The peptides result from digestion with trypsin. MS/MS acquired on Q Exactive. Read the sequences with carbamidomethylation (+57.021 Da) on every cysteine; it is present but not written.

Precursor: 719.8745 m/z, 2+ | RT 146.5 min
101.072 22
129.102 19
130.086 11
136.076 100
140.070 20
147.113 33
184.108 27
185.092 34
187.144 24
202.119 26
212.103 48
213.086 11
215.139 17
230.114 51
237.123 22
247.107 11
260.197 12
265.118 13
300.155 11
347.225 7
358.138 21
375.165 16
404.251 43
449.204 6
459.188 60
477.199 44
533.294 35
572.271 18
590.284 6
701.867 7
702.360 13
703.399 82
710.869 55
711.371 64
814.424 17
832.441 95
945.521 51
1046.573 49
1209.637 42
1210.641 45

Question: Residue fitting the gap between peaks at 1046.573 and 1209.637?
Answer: The step is 163.064; tyrosine (Y) has residue mass 163.063 and matches it.

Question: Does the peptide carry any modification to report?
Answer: Modifications to report: none.

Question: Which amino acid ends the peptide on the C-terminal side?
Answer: Lysine [K].

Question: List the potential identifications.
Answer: QTYTLEGIEGSLK (prob. 0.99)

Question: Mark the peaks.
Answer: 136.076 Imm-Y; 832.441 y8; 703.399 y7; 711.371 precursor-H2O(2+) 13C; 710.869 precursor-H2O(2+); 230.114 b2; 945.521 y9; 1046.573 y10; 212.103 b2-H2O; 1210.641 y11 13C; 477.199 b4-NH3; 404.251 y4; 1209.637 y11; 533.294 y5; 147.113 y1; 202.119 a2; 187.144 internal TL-CO; 101.072 a1; 237.123 internal TY-CO; 129.102 y1-H2O; 814.424 y8-H2O; 215.139 internal TL; 375.165 b3-H2O; 265.118 internal TY; 260.197 y2; 130.086 y1-NH3; 300.155 internal LEG; 247.107 internal TY-H2O; 213.086 b2-NH3; 590.284 b5-NH3

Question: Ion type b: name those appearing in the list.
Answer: b2.

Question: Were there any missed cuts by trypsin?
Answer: None.

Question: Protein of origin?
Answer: Oxygen-evolving enhancer protein 1 (PsbO, B8C4I5, Thalassiosira pseudonana), residues 133 to 145.

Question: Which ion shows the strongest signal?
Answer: What appears at m/z 136.076 is Imm-Y, namely the immonium ion of tyrosine.